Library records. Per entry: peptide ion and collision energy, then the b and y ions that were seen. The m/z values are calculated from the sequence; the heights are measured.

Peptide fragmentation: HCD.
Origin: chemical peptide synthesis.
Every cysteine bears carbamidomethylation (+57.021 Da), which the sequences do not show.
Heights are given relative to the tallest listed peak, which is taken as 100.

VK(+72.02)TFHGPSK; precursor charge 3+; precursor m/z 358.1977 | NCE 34
147.113:42(y1) 201.123:17(b3(2+)) 234.145:25(y2) 263.143:21(y5(2+)) 300.192:13(b2) 331.198:39(y3) 336.677:10(y6(2+)) 388.219:100(y4) 401.239:10(b3) 487.259:8(y8(2+))
525.278:36(y5) 672.346:14(y6) 773.394:14(y7)

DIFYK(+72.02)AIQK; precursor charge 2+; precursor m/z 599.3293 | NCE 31
147.113:66(y1) 229.118:94(b2) 275.171:22(y2) 376.187:22(b3) 388.255:31(y3) 411.740:4(y6(2+)) 459.293:41(y4) 462.247:9(b7(2+)) 485.274:26(y7(2+)) 539.250:1(b4)
659.409:100(y5) 810.403:2(b6) 822.472:77(y6) 969.540:95(y7) 1051.546:2(b8)

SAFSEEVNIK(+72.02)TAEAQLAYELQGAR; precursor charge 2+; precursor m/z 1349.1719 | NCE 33
159.076:9(b2) 175.119:42(y1) 246.156:11(y2) 303.178:47(y3) 306.145:20(b3) 393.177:16(b4) 431.236:36(y4) 522.219:21(b5) 544.320:77(y5) 651.262:46(b6)
673.363:49(y6) 750.330:24(b7) 836.426:69(y7) 864.373:19(b8) 907.463:78(y8) 977.457:33(b9) 1020.547:47(y9) 1148.606:41(y10) 1177.573:6(b10) 1219.643:75(y11)
1348.686:60(y12) 1349.658:84(b12) 1419.723:68(y13) 1520.770:100(y14) 1720.886:90(y15) 1833.970:15(y16) 1948.013:30(y17)

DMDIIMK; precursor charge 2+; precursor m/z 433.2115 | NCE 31
147.113:91(y1) 247.075:14(b2) 278.153:67(y2) 362.102:27(b3) 375.698:2(y6(2+)) 391.237:32(y3) 475.186:7(b4) 504.321:21(y4) 588.270:2(b5) 619.348:100(y5)
750.389:15(y6)

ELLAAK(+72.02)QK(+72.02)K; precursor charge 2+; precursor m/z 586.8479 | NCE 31
147.113:29(y1) 243.134:98(b2) 338.205:61(y4(2+)) 347.229:50(y2) 356.218:17(b3) 373.724:11(y5(2+)) 409.243:35(y6(2+)) 413.737:1(b7(2+)) 427.255:4(b4) 465.785:13(y7(2+))
475.287:18(y3) 498.292:2(b5) 675.404:43(y4) 698.408:1(b6) 746.441:96(y5) 817.478:100(y6) 930.562:49(y7) 1043.646:2(y8)

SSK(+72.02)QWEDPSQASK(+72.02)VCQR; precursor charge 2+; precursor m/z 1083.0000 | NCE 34
175.119:43(y1) 303.178:22(y2) 375.187:100(b3) 503.246:48(b4) 689.325:38(b5) 818.368:13(b6) 933.395:11(b7) 1316.575:7(b11)

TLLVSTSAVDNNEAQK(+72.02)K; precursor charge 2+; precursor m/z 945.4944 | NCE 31
147.113:7(y1) 215.139:100(b2) 328.223:78(b3) 347.229:20(y2) 427.292:12(b4) 475.287:9(y3) 514.324:6(b5) 546.325:13(y4) 594.796:1(y10(2+)) 675.367:7(y5)
732.352:1(y13(2+)) 773.440:2(b8) 781.886:1(y14(2+)) 789.410:8(y6) 838.429:3(y15(2+)) 872.509:4(b9) 903.453:19(y7) 1018.480:31(y8) 1117.548:20(y9) 1188.585:9(y10)
1275.618:16(y11) 1344.664:1(b13) 1376.665:8(y12) 1463.697:23(y13) 1562.766:4(y14)

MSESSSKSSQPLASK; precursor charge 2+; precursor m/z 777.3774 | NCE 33
147.113:9(y1) 234.145:41(y2) 305.182:28(y3) 418.266:4(y4) 515.319:100(y5) 643.377:6(y6) 730.409:25(y7) 817.441:72(y8)